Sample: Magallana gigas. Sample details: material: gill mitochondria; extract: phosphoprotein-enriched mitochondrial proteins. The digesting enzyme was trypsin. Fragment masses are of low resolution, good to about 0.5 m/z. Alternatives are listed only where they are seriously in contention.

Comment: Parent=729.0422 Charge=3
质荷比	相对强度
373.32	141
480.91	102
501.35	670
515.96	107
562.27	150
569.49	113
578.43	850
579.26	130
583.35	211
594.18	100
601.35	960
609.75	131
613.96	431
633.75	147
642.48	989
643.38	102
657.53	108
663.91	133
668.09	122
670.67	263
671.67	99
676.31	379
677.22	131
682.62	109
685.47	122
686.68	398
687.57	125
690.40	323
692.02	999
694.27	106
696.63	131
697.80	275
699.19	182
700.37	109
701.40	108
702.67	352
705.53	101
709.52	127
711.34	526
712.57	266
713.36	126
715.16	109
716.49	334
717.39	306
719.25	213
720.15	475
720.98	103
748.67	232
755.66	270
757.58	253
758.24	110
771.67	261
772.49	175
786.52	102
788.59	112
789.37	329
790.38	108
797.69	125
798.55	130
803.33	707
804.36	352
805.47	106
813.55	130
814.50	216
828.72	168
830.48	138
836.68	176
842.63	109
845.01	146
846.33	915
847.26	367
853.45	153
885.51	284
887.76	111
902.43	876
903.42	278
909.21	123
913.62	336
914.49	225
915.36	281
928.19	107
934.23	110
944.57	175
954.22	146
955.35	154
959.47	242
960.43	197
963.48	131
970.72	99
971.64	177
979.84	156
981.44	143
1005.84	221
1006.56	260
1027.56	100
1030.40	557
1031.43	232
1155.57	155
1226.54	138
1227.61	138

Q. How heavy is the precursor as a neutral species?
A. Result 2184.105 Da; calc: (m/z − 1.00728) × 3.

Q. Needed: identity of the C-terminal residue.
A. Arginine (R).

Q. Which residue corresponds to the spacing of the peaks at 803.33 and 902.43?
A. The observed gap, 99.10, agrees with the residue mass of valine (V), 99.07.

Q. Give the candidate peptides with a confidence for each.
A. IMDQAMLVGAPVIGLNDSGGAR
How sure: confident, 99%
Other contenders: none

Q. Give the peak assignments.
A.
692.02 y15++
642.48 y14++
846.33 y9
902.43 b8
578.43 y12++
803.33 b7
1030.40 b10
613.96 y13++ or b12++
676.31 y7
847.26 y9 isotope
804.36 b7 isotope
913.62 y19++ or b18++
789.37 y8
903.42 b8 isotope
755.66 b15++
959.47 y10 or b9
748.67 y16++
1031.43 b10 isotope
1155.57 y12
562.27 y6
1226.54 y13 or b12
677.22 y7 isotope
790.38 y8 isotope

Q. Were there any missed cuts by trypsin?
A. It has none.

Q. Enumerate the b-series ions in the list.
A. b7, b8, b10 and b15.